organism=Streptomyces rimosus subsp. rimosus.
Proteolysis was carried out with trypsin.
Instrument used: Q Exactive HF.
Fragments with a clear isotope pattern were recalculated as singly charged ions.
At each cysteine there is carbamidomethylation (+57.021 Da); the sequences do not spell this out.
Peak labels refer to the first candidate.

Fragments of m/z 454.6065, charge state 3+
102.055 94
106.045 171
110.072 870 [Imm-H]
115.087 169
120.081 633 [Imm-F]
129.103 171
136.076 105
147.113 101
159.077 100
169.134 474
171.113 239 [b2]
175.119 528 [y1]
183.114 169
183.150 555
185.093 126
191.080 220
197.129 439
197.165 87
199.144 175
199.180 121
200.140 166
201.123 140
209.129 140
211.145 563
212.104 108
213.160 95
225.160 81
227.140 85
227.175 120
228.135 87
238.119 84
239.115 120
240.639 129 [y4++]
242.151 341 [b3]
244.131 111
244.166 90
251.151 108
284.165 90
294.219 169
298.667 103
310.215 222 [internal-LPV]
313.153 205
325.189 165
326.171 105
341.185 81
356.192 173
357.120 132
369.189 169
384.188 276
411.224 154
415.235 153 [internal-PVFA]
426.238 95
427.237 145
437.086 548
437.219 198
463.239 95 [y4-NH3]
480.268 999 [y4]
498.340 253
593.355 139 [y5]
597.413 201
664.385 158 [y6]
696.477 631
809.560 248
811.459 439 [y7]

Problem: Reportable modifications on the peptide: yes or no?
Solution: Modifications to report: none.

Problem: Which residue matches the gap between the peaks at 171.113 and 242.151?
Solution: The two peaks differ by 71.038; this matches alanine (A), residue mass 71.037.

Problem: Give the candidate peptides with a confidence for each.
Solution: LGALPVFALPAHR
Posterior probability: 99%

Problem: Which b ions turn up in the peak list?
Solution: b2 and b3.